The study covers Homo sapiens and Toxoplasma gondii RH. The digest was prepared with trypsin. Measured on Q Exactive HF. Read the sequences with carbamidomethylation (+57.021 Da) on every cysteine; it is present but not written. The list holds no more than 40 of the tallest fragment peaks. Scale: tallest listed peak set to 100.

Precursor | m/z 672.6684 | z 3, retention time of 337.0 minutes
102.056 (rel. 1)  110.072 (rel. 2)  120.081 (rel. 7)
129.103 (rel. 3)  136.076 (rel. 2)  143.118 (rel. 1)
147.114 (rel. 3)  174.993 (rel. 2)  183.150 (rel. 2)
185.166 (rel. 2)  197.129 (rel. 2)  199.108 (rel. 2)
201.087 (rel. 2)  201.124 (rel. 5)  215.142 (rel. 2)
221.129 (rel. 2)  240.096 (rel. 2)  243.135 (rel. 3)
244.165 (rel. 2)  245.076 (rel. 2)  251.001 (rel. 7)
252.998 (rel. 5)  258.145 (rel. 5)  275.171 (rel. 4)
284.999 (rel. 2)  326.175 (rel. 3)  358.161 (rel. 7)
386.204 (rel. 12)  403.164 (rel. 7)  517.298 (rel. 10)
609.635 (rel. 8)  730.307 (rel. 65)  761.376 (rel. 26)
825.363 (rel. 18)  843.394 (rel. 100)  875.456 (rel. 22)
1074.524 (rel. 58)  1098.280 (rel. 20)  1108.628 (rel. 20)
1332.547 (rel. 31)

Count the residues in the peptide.
Number of residues: 17.

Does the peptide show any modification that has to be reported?
The answer is no.

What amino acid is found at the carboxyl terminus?
K, lysine.

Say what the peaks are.
m/z 102.056: E immonium
m/z 129.103: y1-H2O
m/z 147.114: y1
m/z 199.108: b2
m/z 201.087: int AE
m/z 243.135: int EI
m/z 245.076: int ED
m/z 258.145: y2-NH3
m/z 275.171: y2
m/z 358.161: int LED
m/z 386.204: y3-H2O
m/z 403.164: int EIC
m/z 517.298: y4
m/z 730.307: b6
m/z 761.376: y6
m/z 843.394: b7
m/z 1074.524: y9

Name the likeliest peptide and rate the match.
TPEICELVAELEDLEQK
Est. probability: 0.99
Next best: n/a